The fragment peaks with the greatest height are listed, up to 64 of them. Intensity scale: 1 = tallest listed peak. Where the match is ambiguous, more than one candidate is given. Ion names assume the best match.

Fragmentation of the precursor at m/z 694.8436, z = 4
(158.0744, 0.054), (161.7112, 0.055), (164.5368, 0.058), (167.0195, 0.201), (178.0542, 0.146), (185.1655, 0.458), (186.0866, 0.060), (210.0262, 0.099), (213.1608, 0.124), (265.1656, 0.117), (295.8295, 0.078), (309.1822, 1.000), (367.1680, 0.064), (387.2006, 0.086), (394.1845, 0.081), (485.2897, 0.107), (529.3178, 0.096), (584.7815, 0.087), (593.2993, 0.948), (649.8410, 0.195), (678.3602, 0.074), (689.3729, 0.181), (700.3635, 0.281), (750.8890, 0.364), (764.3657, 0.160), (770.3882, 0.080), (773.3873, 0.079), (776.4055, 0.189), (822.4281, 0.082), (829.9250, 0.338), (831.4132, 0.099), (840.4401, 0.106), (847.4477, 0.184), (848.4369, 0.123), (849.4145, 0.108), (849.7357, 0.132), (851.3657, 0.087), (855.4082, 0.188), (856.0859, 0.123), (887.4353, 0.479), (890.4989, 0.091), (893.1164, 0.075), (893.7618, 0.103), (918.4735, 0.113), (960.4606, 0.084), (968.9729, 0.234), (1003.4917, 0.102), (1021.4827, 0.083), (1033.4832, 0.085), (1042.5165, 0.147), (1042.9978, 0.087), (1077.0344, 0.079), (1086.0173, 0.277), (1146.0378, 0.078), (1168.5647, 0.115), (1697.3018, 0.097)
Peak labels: 593.30 is y10^2+; 887.44 is y16^2+; 185.17 is a2; 750.89 is y13^2+; 829.93 is y15^2+; 700.36 is y12^2+; 1086.02 is y19^2+; 968.97 is y17^2+; 649.84 is y11^2+; 855.41 is y23^3+; 1042.52 is y18^2+; 213.16 is b2; 265.17 is y4^2+; 1168.56 is y10-NH3; 840.44 is b8; 1003.49 is b9; 529.32 is y4; 584.78 is y10-NH3^2+; 387.20 is y6^2+; 1033.48 is y18-H2O^2+; 960.46 is y17-NH3^2+; 822.43 is b8-H2O; 394.18 is int NAAH; 773.39 is y6; 1146.04 is y20-NH3^2+; 893.12 is y24^3+; 186.09 is int NA
Call: VINAAHSFYN[+0.9840]GTTTLPISDEDRTPR
ID confidence: firm
Molecular formula: C120H186N34O42 | Calculated monoisotopic mass: 2775.3464 Da | Cleavages seen: 13 of 24 | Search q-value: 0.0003 | Protein's organism: Homo sapiens | Order taken from the database: N3-H6, G11-T12, P16-D19, E20-D21, R22-R25

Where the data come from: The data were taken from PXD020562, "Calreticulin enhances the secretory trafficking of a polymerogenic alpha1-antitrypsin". The sample was prepared from Homo sapiens. Recorded for this sample: strain: Huh7.5; material: hepatoma cells; treatment: transfected with eYFP-ATZ; extract: GFP-Trap pull-down of eYFP-ATZ. The enzyme used for digestion was trypsin. The experiment used HCD for fragmentation.